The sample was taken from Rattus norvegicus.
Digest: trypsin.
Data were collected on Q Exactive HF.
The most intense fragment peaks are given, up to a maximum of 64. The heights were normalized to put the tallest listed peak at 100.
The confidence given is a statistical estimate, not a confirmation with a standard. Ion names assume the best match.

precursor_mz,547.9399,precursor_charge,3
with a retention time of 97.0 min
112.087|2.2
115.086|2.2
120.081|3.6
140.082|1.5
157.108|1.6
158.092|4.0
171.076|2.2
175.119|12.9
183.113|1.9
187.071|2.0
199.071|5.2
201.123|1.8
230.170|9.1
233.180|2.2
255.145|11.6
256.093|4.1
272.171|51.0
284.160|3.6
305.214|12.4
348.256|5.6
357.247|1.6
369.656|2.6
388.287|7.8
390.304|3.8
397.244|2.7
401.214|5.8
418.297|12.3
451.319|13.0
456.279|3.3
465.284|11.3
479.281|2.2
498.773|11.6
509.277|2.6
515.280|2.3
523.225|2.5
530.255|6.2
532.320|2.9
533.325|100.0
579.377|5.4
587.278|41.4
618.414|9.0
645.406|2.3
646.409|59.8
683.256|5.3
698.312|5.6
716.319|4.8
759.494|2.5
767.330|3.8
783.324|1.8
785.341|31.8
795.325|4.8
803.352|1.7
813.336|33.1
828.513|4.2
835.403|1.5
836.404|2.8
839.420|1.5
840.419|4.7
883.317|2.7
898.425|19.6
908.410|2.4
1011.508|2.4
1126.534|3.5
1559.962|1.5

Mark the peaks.
112.087,immonium R-NH3
157.108,y1-H2O+
158.092,y1-NH3+
175.119,y1+
187.071,EG internal
255.145,y2-NH3+
272.171,y2+
305.214,intact tag
390.304,a1+
401.214,y3+
418.297,b1+
515.280,prec-H3PO4+++
530.255,y4+
533.325,b2+
587.278,y5+
618.414,a3+
646.409,b3+
698.312,y6-H2O+
716.319,y6+
759.494,b4+
785.341,y7-H3PO4+
828.513,b5-H3PO4+
883.317,y7+
898.425,y8-H3PO4+
1011.508,y9-H3PO4+
1126.534,y10-H3PO4+

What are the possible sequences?
(tmtpro)-LDLIS(ph)EGEEPR (99%)

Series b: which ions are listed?
b1, b2, b3 and b4.

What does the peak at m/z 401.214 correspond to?
The peak at m/z 401.214 comes from y3+, that is, the last 3 residues (EPR), charge 1+.

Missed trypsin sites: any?
None.

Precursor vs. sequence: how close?
Since the calculated m/z is 547.9401, the error works out to -0.3 ppm.